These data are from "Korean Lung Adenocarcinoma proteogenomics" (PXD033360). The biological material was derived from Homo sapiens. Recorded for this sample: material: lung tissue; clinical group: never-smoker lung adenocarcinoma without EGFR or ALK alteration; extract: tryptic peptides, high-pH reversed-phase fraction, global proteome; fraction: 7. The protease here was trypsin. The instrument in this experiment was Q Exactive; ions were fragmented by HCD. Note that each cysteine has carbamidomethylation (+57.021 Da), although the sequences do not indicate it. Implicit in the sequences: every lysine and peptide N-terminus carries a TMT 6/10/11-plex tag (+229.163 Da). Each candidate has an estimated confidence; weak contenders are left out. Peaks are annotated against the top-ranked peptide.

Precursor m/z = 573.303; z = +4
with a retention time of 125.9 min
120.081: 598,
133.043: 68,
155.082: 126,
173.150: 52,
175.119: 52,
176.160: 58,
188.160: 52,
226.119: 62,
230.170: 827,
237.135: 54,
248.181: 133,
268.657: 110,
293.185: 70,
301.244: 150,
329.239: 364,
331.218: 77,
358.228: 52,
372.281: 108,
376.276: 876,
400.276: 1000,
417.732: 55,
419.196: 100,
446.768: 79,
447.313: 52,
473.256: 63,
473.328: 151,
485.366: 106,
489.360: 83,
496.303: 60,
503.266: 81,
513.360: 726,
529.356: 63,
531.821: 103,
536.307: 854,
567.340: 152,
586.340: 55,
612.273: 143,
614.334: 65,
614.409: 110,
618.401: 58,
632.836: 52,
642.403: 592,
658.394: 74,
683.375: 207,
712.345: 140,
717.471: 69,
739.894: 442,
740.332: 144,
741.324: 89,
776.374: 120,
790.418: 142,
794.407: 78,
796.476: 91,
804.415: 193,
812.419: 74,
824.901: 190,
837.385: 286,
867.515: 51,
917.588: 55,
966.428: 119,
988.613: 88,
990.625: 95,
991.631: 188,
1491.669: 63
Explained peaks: y1 (376.28), y2 (536.31), y2²⁺ (268.66), y3 (683.38), y4 (812.42), y9²⁺ (712.35), y11²⁺ (776.37), y12²⁺ (824.90), b1 (329.24), b2 (400.28), b3 (513.36), b4 (642.40), b6 (796.48), b7 (867.52), b12²⁺ (739.89), b13²⁺ (804.42), y4-H2O (794.41), a1 (301.24), a2 (372.28), a3 (485.37), a4 (614.41), internal PG (155.08), internal PGA (226.12), internal PREND (612.27), immonium F (120.08), immonium C(cam) (133.04), intact tag (230.17)
Assignment: VAIEPGAPRENDEFCK 99%
Cleavages seen: 11 of 15
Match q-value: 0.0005
Protein: Sorbitol dehydrogenase (SORD, Q00796)
Residues: 92-107
Observed mass: 2289.183 Da
Order not shown by the fragments: P8-D12